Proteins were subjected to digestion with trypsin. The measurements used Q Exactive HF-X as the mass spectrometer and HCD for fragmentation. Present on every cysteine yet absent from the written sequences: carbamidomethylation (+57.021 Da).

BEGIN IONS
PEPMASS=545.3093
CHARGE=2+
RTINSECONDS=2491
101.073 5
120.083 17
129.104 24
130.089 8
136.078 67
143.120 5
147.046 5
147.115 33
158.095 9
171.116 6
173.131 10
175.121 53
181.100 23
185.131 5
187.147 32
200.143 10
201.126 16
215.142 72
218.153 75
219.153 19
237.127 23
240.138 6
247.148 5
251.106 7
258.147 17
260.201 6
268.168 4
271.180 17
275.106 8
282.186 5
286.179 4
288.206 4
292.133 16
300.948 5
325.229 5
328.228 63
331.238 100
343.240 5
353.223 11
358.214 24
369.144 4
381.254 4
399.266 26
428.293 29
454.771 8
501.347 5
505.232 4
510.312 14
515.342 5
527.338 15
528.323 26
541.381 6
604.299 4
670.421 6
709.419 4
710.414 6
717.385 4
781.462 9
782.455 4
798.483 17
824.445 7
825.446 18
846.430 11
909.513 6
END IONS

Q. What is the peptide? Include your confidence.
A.
* YQQELPALK	99%

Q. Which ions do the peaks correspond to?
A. y1 = 147.115, y2 = 260.201, y3 = 331.238, y4 = 428.293, y5 = 541.381, y6 = 670.421, y7 = 798.483, b2 = 292.133, y1-H2O = 129.104, y1-NH3 = 130.089, y7-NH3 = 781.462, y8-NH3 = 909.513, y8-H2O^2 = 454.771, b2-NH3 = 275.106, int LPA = 282.186, imm. Q = 101.073, imm. Y = 136.078

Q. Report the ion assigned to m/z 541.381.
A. For m/z 541.381, the assignment is y5: the last 5 residues (LPALK), charge 1+.